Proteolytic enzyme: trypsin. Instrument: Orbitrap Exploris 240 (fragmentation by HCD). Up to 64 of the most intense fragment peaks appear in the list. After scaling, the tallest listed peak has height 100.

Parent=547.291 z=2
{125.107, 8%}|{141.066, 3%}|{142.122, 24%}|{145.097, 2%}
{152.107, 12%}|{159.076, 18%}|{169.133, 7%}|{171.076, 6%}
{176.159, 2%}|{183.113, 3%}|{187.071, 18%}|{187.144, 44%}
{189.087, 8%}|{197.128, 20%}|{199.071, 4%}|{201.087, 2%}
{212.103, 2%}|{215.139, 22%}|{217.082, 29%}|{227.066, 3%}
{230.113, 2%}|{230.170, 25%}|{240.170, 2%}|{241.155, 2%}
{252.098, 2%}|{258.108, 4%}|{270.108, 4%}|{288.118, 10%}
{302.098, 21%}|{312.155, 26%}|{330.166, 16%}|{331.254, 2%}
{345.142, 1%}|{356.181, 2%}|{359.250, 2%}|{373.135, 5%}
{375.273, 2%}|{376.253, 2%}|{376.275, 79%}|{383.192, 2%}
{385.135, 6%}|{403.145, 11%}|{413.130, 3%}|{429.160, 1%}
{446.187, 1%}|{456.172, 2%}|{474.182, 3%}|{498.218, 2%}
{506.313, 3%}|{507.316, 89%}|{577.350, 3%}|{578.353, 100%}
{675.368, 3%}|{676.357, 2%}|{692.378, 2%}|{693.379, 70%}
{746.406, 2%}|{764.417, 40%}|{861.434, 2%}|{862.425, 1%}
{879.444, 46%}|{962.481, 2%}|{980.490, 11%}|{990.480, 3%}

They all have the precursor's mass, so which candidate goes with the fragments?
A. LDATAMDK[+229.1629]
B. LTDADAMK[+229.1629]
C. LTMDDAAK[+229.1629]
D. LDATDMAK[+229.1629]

LTDADAMK[+229.1629], candidate B. Matched b and y ions stand at 3 for A, 9 for B, 4 for C and 4 for D.

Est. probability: 99%
Fragment matches: internal DA-CO 159.076; internal DA 187.071; a2 187.144; internal TD-CO 189.087; b2-H2O 197.128; internal TD-H2O 199.071; b2 215.139; internal TD 217.082; intact tag 230.170; internal ADA 258.108; internal TDA-H2O 270.108; internal TDA 288.118; internal DAD 302.098; b3-H2O 312.155; b3 330.166; y1-NH3 359.250; internal DADA 373.135; y1 376.275; b4-H2O 383.192; internal TDAD 403.145; b5-H2O 498.218; y2 507.316; y3 578.353; y4-H2O 675.368; y4-NH3 676.357; y4 693.379; y5-H2O 746.406; y5 764.417; y6-H2O 861.434; y6-NH3 862.425; y6 879.444; y7-H2O 962.481; y7 980.490